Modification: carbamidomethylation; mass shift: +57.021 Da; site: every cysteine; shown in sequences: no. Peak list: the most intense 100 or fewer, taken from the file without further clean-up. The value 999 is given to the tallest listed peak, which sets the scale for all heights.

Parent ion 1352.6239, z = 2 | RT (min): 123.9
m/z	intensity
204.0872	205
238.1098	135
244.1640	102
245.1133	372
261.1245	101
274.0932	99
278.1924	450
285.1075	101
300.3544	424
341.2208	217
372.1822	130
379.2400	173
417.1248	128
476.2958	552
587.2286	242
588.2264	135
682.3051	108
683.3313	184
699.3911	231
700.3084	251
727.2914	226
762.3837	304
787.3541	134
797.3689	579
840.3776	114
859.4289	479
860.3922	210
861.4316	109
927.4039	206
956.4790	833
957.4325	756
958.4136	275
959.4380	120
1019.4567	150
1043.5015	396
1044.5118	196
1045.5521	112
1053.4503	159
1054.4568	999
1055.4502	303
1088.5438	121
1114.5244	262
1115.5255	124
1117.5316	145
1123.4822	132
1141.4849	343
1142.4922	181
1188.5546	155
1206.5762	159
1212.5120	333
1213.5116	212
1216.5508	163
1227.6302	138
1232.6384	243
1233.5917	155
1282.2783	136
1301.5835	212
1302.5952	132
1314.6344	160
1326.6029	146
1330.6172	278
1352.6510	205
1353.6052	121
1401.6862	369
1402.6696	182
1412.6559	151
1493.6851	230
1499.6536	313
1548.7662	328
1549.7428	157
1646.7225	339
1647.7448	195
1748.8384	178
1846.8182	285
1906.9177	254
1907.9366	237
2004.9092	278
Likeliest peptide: DGDELGISASLFSSLASPCPGS[+79.9663]PTPR[+6.0201]
Estimated confidence: 0.98
Chemical formula: C105[13C]6H177N30O44PS; Share of listed intensity explained: 58%; Bonds covered: 16 of 25; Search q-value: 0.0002; From protein: Serine/threonine-protein kinase haspin (HASPIN, Q8TF76); Position in protein: 158-183; Organism: Homo sapiens; Precursor neutral mass: 2703.233 Da; Order taken from the database: D1-E4, L5-G6, S10-L11, S14-L15, P18-C19, G21-S22, P25-R26
Fragment annotation:
y2	278.1924
y3	379.2400
b4	417.1248
y4	476.2958
b6	587.2286
b6 M+1	588.2264
b7-H2O	682.3051
y7-H3PO4	699.3911
b7	700.3084
b8	787.3541
y7	797.3689
b9-H2O	840.3776
y8-H3PO4	859.4289
b10-H2O	927.4039
y9-H3PO4	956.4790
y18++	959.4380
y10-H3PO4	1043.5015
y10-H3PO4 M+1	1044.5118
y9	1054.4568
y11-H3PO4	1114.5244
y11-H3PO4 M+1	1115.5255
y10-H2O	1123.4822
y10	1141.4849
y10 M+1	1142.4922
y11	1212.5120
y11 M+1	1213.5116
y12-H3PO4	1227.6302
y13-H3PO4	1314.6344
y14-H3PO4	1401.6862
y13	1412.6559
y14	1499.6536
y15-H3PO4	1548.7662
y15	1646.7225
y17-H3PO4	1748.8384
y17	1846.8182
y19-H3PO4	1906.9177
y19-H3PO4 M+1	1907.9366
b20	2004.9092

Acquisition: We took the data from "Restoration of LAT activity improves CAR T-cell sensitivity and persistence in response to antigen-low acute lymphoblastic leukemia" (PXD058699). Sample species: Homo sapiens. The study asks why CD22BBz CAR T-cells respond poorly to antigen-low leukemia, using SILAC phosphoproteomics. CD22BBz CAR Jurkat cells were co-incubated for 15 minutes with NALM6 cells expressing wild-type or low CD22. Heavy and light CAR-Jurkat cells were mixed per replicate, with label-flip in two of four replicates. Sample details: strain: Jurkat (CD22BBz CAR clone) co-incubated with NALM6; material: cells; time: 15 min co-incubation; extract: phosphopeptides (TiO2 and Fe-NTA enrichment); fraction: high pH fraction 11. The proteins underwent trypsin digestion. Fragmentation was carried out by HCD, with Q Exactive HF-X as the instrument.